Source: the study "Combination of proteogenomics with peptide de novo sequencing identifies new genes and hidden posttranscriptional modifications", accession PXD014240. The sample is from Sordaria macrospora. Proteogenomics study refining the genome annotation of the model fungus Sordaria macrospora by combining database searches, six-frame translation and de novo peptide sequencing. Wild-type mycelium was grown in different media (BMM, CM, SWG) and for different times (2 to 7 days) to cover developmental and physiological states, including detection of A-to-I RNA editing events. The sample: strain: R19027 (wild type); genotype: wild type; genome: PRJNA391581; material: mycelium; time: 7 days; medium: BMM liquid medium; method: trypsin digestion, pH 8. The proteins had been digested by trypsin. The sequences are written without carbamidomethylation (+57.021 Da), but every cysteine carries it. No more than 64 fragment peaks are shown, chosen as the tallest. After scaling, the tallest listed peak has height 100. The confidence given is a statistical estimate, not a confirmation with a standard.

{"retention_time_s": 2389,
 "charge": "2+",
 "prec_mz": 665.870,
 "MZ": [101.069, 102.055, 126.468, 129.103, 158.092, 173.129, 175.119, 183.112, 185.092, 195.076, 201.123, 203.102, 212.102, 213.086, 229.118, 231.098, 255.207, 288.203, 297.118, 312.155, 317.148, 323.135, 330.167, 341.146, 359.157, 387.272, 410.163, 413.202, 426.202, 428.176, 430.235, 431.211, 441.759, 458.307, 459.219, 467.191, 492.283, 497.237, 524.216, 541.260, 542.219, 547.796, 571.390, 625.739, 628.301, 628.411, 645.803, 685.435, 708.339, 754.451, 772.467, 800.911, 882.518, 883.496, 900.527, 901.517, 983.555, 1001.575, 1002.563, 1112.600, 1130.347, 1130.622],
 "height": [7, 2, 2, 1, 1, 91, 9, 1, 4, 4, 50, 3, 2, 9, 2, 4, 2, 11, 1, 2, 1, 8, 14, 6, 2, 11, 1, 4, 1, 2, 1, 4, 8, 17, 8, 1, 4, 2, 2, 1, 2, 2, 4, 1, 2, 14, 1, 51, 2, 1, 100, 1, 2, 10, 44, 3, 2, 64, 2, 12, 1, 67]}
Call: TVETQSGGLAVLR (near certain, 99%)
Modified residues: none
Chemical formula: C56H99N17O20
Theoretical neutral mass: 1329.7252 Da
Matched intensity: 92%
Bond coverage: 11 of 12
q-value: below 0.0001
Protein: Uncharacterized protein (SMACR_02933, A0A8S8ZYJ9)
Species: Sordaria macrospora
Neutral mass: 1329.725 Da
Residues whose order the peaks leave open: T1-V2
Annotated peaks: 175.119 y1; 288.203 y2; 387.272 y3; 458.307 y4; 571.390 y5; 628.411 y6; 685.435 y7; 772.467 y8; 900.527 y9; 1001.575 y10; 1130.622 y11; 201.123 b2; 330.167 b3; 431.211 b4; 158.092 y1-NH3; 754.451 y8-H2O; 882.518 y9-H2O; 883.496 y9-NH3; 441.759 y9-H2O++; 983.555 y10-H2O; 492.283 y10-H2O++; 1112.600 y11-H2O; 183.112 b2-H2O; 312.155 b3-H2O; 413.202 b4-H2O; 541.260 b5-H2O; 628.301 b6-H2O; 173.129 a2; 203.102 int ET-CO; 213.086 int ET-H2O; 229.118 int VE; 231.098 int ET; 317.148 int TQS; 341.146 int ETQ-H2O; 359.157 int ETQ; 101.069 imm. Q; 102.055 imm. E